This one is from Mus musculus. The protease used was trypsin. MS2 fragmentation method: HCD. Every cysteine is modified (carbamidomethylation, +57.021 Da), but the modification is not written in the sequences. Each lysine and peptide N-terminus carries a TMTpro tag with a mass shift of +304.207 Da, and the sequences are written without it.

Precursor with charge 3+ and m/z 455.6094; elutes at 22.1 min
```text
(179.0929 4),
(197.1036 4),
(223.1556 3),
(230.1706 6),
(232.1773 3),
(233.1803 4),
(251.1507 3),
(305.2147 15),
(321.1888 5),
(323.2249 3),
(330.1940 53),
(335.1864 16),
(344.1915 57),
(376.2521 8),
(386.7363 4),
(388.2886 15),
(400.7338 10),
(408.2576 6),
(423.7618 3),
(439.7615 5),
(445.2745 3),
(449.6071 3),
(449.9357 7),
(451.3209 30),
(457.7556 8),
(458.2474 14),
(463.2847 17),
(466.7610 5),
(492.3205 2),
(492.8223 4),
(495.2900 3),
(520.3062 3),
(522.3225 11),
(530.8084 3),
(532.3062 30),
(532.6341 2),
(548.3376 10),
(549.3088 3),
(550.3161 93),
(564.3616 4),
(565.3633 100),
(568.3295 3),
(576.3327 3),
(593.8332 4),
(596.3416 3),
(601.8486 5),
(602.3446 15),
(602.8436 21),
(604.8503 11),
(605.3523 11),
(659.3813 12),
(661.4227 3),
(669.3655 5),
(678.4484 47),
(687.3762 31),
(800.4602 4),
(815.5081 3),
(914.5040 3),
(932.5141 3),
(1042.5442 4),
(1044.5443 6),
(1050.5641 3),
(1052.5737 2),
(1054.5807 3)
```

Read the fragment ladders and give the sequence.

Converting the precursor at m/z 455.6094 (3+) to neutral mass gives 1363.806 Da.

Stepping through the y ions from the C-terminus, beginning from water plus a proton (19.018):
y1 451.3209: +432.3031 = K(+304.21)
y2 565.3633: +114.0424 = N
y3 678.4484: +113.0851 = L/I
y4 815.5081: +137.0597 = H
From the last y ion to the intact peptide (MH+): 549.31 = a gap consistent with M + N, after taking off the terminal +304.21

Series: b; read from: N-terminus; start: a proton (1.007):
b1 376.2521: +375.2448 = A with the terminal +304.21
b2 463.2847: +87.0326 = S
b3 550.3161: +87.0314 = S
b4 687.3762: +137.0601 = H
b5 800.4602: +113.0840 = L/I
b6 914.5040: +114.0438 = N
Delta mass, final b ion to full peptide (MH+ minus water): 432.30 = K(+304.21)

ASSHLNK matches; calculated mass 1363.807 Da. The mass differences alone cannot distinguish L from I.

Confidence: firm
Peak assignments:
565.3633 y2
550.3161 b3
344.1915 b4++
678.4484 y3
687.3762 b4
451.3209 y1
532.3062 b3-H2O
463.2847 b2
335.1864 b4-H2O++
305.2147 tag ion
659.3813 a4
522.3225 a3
400.7338 b5++
548.3376 y2-NH3
376.2521 b1
457.7556 b6++
449.9357 precursor-NH3+++
408.2576 y4++
669.3655 b4-H2O
800.4602 b5
914.5040 b6
449.6071 precursor-H2O+++
495.2900 y6++
815.5081 y4
251.1507 internal-HL
223.1556 internal-HL-CO
661.4227 y3-NH3
445.2745 b2-H2O